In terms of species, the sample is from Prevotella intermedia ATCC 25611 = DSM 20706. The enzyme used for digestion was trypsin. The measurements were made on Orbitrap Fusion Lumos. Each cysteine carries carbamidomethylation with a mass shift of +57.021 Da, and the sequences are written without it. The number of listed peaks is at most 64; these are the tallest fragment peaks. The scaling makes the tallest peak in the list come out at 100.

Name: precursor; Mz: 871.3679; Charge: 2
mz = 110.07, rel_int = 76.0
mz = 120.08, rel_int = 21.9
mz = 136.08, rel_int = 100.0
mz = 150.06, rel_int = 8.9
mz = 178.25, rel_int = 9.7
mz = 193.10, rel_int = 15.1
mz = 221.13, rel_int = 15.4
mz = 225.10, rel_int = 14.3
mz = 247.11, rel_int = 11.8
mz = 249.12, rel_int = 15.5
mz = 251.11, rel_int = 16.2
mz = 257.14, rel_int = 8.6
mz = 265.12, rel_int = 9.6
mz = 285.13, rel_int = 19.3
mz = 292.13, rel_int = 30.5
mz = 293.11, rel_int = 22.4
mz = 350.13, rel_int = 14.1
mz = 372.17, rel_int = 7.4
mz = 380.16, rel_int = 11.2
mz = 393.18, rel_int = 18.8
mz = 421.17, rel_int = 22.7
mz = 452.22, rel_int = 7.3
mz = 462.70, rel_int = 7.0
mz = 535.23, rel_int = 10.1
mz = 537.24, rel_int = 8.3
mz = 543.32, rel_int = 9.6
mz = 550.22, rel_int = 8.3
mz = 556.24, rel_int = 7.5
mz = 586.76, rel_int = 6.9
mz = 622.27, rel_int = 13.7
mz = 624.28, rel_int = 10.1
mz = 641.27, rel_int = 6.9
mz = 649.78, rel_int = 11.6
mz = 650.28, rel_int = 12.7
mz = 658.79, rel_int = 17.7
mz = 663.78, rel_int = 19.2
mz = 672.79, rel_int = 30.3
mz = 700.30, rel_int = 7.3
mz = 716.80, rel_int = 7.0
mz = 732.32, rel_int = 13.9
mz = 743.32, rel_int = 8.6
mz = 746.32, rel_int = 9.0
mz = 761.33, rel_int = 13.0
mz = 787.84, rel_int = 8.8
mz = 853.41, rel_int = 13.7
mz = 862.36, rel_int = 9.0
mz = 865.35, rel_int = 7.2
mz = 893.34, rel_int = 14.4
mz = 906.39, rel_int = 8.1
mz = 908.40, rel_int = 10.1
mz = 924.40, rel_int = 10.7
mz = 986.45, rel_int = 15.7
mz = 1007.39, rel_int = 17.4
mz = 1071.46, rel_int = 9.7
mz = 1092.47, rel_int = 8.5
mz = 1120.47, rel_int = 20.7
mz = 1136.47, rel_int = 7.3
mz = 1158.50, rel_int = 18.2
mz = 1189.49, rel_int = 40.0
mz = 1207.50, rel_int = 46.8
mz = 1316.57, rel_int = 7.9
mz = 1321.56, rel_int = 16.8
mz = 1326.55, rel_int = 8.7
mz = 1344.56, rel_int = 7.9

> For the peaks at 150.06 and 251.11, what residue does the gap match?
Subtraction gives 101.05, which matches the residue mass of threonine (T) (101.05).

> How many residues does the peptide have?
Residue count: 15.

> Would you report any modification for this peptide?
No modification to report.

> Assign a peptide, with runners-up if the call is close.
  AGYEYGDHNLSHFTM (99%)

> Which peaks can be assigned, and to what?
110.07 immonium H, 120.08 immonium F, 136.08 immonium Y, 150.06 y1, 221.13 internal FT-CO, 225.10 internal SH, 249.12 internal FT, 251.11 y2, 257.14 internal HF-CO, 265.12 internal YE-CO, 285.13 internal HF, 292.13 b3, 293.11 internal YE, 350.13 internal GYE, 372.17 internal SHF, 380.16 y3-H2O, 393.18 a4, 421.17 b4, 452.22 internal HNLS, 535.23 y4, 622.27 y5, 663.78 b12-H2O 2+, 672.79 b12 2+, 716.80 y12-H2O 2+, 746.32 b13 2+, 787.84 b14-H2O 2+, 862.36 parent-H2O 2+, 865.35 a8, 893.34 b8, 986.45 y8, 1007.39 b9, 1092.47 a10, 1120.47 b10, 1158.50 y10, 1189.49 b11-H2O, 1207.50 b11, 1316.57 a12, 1321.56 y11, 1326.55 b12-H2O, 1344.56 b12

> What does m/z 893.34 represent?
m/z 893.34 is assigned as b8, that is, the first 8 residues (AGYEYGDH), charge 1+.

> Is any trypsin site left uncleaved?
There are none.

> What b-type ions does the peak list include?
b3, b4, b8, b9, b10, b11, b12 and b13.

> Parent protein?
Uncharacterized protein (CTM46_03995, A0A2D3LJH1), residues 268 to 282; it is shared, with other genes numbering 11.